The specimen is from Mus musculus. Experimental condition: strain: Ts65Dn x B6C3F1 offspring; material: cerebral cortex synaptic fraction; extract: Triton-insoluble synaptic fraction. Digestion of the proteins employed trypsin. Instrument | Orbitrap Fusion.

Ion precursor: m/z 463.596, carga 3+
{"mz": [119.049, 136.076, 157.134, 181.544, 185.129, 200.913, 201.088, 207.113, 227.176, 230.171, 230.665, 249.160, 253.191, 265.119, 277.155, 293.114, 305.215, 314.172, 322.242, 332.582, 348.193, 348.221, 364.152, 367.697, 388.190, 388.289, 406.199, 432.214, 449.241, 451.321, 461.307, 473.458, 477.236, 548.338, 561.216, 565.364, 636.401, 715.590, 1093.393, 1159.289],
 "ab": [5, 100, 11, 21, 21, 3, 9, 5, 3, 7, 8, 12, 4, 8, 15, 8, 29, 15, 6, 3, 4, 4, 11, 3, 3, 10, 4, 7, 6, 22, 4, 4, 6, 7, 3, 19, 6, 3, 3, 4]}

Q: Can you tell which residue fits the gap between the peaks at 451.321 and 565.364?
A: A difference of 114.043 is observed; it matches asparagine (N), residue mass 114.043.

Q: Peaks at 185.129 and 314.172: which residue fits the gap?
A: The step is 129.043; glutamate (E) has residue mass 129.043 and matches it.

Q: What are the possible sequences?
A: LAEYLYANK[TMTpro]
Match confidence: 99%
Also possible: -

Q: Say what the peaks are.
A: 136.076: imm(Y), 157.134: a2, 185.129: b2, 201.088: int. AE, 249.160: int. YL-CO, 265.119: int. EY-CO, 277.155: int. YL, 293.114: int. EY, 305.215: whole tag, 314.172: b3, 348.193: int. LYA, 364.152: int. AEY, 388.190: int. EYL-H2O, 406.199: int. EYL, 449.241: a4, 451.321: y1, 477.236: b4, 548.338: y2-NH3, 565.364: y2, 636.401: y3

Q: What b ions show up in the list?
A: b2, b3 and b4.

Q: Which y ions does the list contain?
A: y1, y2 and y3.

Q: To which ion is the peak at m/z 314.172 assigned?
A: Identity of m/z 314.172: b3 - the first 3 residues (LAE), charge 1+.